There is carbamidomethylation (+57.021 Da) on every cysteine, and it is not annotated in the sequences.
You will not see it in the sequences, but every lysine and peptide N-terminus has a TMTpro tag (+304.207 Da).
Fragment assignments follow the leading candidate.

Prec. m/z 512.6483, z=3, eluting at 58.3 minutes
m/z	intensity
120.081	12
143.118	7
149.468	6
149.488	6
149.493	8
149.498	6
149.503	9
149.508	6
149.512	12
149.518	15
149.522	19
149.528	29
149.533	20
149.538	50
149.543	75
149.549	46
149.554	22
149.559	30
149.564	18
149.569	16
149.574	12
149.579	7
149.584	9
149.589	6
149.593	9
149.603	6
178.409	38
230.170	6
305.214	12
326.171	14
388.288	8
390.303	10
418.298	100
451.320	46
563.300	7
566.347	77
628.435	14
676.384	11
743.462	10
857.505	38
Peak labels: y1 451.320, y2 566.347, b1 418.298, b3 628.435, b4 743.462, b6 857.505, a1 390.303, int PLD 326.171, cleaved tag 305.214
Proposed sequence: LPLDGGLDK
How sure: 99%
Formula: C57[13C]14H120N12[15N]4O20
Mass error: +1.0 ppm
Share of listed intensity explained: 38%
Backbone bonds with an ion: 6 of 8
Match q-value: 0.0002
From protein: Protein mono-ADP-ribosyltransferase PARP14 (PARP14, Q460N5)
Location: 128-136
Organism: Homo sapiens
Order not fixed by the main ion series: P2-L3

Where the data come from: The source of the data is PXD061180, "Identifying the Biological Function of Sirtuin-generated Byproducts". organism=Homo sapiens. Conditions of this sample: strain: HCT116; material: cell lysate; extract: soluble fraction after 48-58 °C heat gradient; multiplexed treatments: water control, O-acetyl-ADP-ribose, ADP-ribose, nicotinamide, NAD, AMP (1 mM each). Protease used: trypsin. Spectra were recorded on Orbitrap Fusion Lumos using HCD fragmentation.